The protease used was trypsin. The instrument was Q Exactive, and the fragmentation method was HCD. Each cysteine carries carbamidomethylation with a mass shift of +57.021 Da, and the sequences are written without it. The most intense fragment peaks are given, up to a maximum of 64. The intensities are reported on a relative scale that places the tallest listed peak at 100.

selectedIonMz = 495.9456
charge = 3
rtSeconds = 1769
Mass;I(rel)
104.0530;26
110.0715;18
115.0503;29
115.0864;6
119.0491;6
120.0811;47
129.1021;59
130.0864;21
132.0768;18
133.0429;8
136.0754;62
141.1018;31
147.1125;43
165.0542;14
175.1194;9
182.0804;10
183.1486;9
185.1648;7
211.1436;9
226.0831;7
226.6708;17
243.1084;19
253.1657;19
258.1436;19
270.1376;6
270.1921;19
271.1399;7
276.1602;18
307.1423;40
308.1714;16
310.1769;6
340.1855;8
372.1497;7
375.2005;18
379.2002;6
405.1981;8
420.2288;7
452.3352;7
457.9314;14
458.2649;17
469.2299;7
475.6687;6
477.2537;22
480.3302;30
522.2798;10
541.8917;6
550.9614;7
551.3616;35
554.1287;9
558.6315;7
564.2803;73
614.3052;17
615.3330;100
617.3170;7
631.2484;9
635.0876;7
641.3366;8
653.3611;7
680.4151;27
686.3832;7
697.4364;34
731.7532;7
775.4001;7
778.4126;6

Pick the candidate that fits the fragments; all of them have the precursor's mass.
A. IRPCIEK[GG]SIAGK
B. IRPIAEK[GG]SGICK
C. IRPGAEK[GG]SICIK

Best fit: B
b and y ion matches: 2 for A, 9 for B and 4 for C.

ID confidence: 0.99
Fragment annotation: y1-H2O at 129.1021; y1-NH3 at 130.0864; immonium C(cam) at 133.0429; y1 at 147.1125; b3-H2O^2 at 175.1194; b2-NH3 at 253.1657; internal SGI at 258.1436; b2 at 270.1921; y2 at 307.1423; y3 at 420.2288; a4 at 452.3352; y4 at 477.2537; b4 at 480.3302; b5 at 551.3616; y5 at 564.2803; internal PIAEK[GG] at 653.3611; b6 at 680.4151